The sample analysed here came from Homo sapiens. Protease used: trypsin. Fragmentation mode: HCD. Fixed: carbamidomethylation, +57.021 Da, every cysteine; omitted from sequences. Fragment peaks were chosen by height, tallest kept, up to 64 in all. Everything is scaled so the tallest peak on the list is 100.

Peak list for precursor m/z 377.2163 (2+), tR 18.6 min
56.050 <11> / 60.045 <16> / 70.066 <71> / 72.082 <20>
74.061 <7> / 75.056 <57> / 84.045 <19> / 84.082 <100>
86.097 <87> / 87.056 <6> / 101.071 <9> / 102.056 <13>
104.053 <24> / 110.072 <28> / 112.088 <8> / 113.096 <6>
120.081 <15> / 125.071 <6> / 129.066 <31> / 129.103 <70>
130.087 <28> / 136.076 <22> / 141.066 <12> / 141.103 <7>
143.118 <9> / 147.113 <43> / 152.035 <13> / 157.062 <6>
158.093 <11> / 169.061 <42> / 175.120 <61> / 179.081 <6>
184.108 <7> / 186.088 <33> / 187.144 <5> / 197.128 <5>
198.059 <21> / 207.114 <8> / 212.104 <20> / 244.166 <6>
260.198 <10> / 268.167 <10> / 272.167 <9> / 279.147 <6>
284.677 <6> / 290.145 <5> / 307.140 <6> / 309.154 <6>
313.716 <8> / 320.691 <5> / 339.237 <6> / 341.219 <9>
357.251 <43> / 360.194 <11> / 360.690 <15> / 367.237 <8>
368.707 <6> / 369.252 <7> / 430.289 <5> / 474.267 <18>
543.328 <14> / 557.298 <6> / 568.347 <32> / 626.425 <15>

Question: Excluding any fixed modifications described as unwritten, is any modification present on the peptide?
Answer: The answer is no.

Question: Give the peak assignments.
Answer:
- 147.113: y1 +K
- 260.198: y2 +L
- 357.251: y3 +P
- 568.347: y5 +PN
- 284.677: y5²⁺
- 186.088: b2 +GQ
- 129.103: y1-H2O
- 130.087: y1-NH3
- 339.237: y3-H2O
- 169.061: b2-NH3
- 158.093: a2
- 368.707: precursor-NH3²⁺
- 309.154: int PNP
- 70.066: immonium P
- 84.045: immonium Q-NH3
- 84.082: immonium K-NH3
- 86.097: immonium L/I
- 87.056: immonium N
- 101.071: immonium Q

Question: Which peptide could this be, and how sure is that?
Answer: GQPNPLK
Assignment confidence: fairly confident

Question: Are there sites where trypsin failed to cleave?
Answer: Missed cleavages: none.

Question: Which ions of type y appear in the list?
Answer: y1, y2, y3 and y5.

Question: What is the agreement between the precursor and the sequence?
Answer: The error is -0.1 ppm relative to the theoretical m/z of 377.2163.